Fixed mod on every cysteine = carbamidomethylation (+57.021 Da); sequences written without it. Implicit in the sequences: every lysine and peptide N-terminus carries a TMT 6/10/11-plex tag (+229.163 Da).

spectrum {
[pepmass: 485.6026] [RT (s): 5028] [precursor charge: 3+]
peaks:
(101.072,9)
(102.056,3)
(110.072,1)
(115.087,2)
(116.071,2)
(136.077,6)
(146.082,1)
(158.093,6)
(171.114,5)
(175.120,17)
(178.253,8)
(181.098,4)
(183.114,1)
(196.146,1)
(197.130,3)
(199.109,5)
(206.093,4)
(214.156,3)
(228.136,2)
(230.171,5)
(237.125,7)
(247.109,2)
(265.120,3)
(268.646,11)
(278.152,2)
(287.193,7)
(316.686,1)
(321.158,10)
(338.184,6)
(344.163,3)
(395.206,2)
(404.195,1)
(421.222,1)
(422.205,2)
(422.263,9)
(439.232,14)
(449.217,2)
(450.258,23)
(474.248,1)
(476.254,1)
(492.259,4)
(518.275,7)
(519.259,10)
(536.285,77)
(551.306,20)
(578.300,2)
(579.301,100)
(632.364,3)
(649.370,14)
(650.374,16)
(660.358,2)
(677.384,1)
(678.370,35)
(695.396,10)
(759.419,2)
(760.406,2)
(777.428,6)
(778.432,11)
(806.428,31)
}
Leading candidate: GYEVQIPTYR
ID confidence: confident
Not ruled out: none
Molecular formula: C64[13C]4H104N15[15N]O19
Error: +6.3 ppm
Matched intensity: 89%
Backbone bonds with an ion: 9 of 9
Protein match: Phenylalanine--tRNA ligase beta subunit (pheT, B8G0L9)
Residues: 449-458
Protein's organism: Desulfitobacterium hafniense
Neutral mass: 1453.786 Da
Residues whose order the peaks leave open: none
Ions assigned:
  101.072 immonium Q
  102.056 immonium E
  136.077 immonium Y
  158.093 y1-17
  171.114 int. PT-28
  175.120 y1
  181.098 int. PT-18
  199.109 int. PT
  228.136 int. VQ
  230.171 cleaved tag
  237.125 int. TY-28
  247.109 int. TY-18
  265.120 int. TY
  268.646 y4(2+)
  287.193 b1
  321.158 y2-17
  338.184 y2
  421.222 y3-18
  422.205 y3-17
  422.263 a2
  439.232 y3
  450.258 b2
  518.275 y4-18
  519.259 y4-17
  536.285 y4
  551.306 a3
  579.301 b3
  649.370 y5
  650.374 a4
  660.358 b4-18
  678.370 b4
  759.419 y6-18
  760.406 y6-17
  777.428 y6
  778.432 a5
  806.428 b5

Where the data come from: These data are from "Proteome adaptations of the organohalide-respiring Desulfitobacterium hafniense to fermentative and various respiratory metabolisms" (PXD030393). Sample organism: Desulfitobacterium hafniense DCB-2. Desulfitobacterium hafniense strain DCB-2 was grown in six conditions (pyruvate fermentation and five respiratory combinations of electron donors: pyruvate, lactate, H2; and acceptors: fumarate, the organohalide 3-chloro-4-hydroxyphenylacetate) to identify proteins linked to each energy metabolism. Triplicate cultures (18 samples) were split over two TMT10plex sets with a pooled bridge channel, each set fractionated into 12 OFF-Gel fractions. Experimental condition: strain: DCB-2; material: cells; extract: OFF-Gel peptide fraction; fraction: 08. Digestion enzyme: trypsin. MS instrument: Orbitrap Fusion Lumos | fragmentation: HCD.